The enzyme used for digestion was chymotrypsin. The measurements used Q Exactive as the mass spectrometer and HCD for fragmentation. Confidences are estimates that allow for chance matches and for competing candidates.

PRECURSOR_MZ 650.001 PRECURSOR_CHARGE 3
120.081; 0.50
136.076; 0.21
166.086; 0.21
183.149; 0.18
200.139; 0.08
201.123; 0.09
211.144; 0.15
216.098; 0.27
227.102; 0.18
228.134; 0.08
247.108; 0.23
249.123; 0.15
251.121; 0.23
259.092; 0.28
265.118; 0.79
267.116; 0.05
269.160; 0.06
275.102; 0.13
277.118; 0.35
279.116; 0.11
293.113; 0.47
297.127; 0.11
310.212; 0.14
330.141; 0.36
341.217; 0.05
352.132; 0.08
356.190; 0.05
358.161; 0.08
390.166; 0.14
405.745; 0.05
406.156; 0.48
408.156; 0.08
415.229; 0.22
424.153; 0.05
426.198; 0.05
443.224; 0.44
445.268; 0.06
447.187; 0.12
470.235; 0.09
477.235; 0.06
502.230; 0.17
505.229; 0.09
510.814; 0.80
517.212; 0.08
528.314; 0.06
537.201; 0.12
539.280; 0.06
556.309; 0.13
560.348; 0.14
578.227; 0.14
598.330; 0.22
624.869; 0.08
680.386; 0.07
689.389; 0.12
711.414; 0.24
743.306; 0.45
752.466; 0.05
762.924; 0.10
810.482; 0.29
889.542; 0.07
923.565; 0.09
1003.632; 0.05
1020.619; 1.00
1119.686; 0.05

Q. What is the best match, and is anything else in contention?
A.
  EYMFEEVPIVIKNSHL - confident, 99%

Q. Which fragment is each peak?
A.
1020.62  y9
510.81  y9++
265.12  a2
120.08  immonium F
293.11  b2
277.12  int. FE
810.48  y7
259.09  int. EE
711.41  y6
251.12  int. MF-CO
598.33  y5
136.08  immonium Y
183.15  int. PI-CO
249.12  int. FE-CO
211.14  int. PI
310.21  int. VPI
560.35  y10++
275.10  b2-H2O
689.39  y12++
537.20  int. MFEE
279.12  int. MF
762.92  y13++
470.24  y4
505.23  int. FEEV
923.57  y8
358.16  int. EEV
408.16  int. MFE
624.87  y11++
680.39  y12-H2O++
269.16  y2
424.15  b3
356.19  y3
1119.69  y10
405.75  y7++
Apparently also in the isolation window: SQNIIPEYGMF (2+, m/z 649.81): y1 166.09, b2 216.10, y2 297.13, b3 330.14, b4 443.22, y4 517.21, b5 556.31, y6 743.31